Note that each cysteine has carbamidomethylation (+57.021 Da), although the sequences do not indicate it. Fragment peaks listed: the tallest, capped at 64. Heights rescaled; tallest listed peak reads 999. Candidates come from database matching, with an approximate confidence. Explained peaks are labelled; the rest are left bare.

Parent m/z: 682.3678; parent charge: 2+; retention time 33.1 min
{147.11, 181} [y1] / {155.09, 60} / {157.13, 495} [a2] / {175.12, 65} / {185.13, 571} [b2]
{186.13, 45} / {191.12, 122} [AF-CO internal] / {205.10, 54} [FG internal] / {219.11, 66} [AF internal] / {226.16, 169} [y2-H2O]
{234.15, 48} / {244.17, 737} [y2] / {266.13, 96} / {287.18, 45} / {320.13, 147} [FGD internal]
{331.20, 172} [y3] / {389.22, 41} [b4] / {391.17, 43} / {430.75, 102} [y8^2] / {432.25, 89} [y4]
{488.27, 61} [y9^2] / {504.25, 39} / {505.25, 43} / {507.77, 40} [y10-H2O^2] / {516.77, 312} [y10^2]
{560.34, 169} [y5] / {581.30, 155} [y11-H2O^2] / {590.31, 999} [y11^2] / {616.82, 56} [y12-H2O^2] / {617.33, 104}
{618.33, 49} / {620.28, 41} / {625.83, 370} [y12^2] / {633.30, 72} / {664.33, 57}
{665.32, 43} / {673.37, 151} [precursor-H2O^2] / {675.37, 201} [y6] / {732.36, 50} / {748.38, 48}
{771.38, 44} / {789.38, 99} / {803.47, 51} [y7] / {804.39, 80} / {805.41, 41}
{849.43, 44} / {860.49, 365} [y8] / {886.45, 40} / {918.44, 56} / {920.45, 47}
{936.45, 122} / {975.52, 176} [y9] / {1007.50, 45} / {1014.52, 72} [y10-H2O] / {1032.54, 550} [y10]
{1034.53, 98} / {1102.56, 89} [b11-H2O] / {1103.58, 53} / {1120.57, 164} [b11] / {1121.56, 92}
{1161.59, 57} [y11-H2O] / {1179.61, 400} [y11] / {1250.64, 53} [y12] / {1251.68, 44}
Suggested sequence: LAFGDGKDKTSPK (99%)
Mods: none
Elemental formula: C60H98N16O20
Precursor mass error: +4.9 ppm
Explained intensity: 80%
Cleavages seen: 12 of 12
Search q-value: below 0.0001
Precursor neutral mass: 1362.721 Da
Stretches of unproven order: none

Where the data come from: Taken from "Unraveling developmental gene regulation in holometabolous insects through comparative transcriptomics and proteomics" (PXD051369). Source organism: Bombyx mori. Conditions of this sample: material: whole animal; time: egg, freshly laid (white); stage: egg. The digestion used trypsin. MS2 spectra: HCD, acquired on Orbitrap Exploris 480.